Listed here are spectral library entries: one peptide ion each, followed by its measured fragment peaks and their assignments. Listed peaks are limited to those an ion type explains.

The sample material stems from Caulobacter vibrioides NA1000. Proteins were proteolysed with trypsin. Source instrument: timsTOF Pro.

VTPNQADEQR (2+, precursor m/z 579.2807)
957.436  999 [y8]
618.277  77 [y5]
430.691  58 [y7++]
570.776  49 [prec-NH3++]
340.161  43 [int. PNQ]
432.214  42 [y3]
547.241  27 [y4]
1058.492  22 [y9]
746.341  20 [y6]
303.183  19 [y2]
395.190  19 [b4-NH3]
601.261  19 [y5-NH3]
843.354  16 [y7-NH3]
Est. probability: 99%

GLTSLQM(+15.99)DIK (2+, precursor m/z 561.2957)
650.315  999 [y5]
763.400  469 [y6]
951.487  461 [y8]
850.434  439 [y7]
786.434  438 [y7-CH4SO]
552.284  350 [prec-H2O++]
552.793  295 [prec-NH3++]
887.479  249 [y8-CH4SO]
341.178  217 [b4-H2O]
272.155  156 [b3]
699.398  142 [y6-CH4SO]
260.193  132 [y2]
375.221  122 [y3]
586.314  117 [y5-CH4SO]
632.305  108 [y5-H2O]
933.477  106 [y8-H2O]
633.292  90 [y5-NH3]
254.148  64 [b3-H2O]
523.783  63 [y9-H2O++]
504.207  55 [int. LQM(+15.99)D]
359.191  50 [b4]
Est. probability: 99%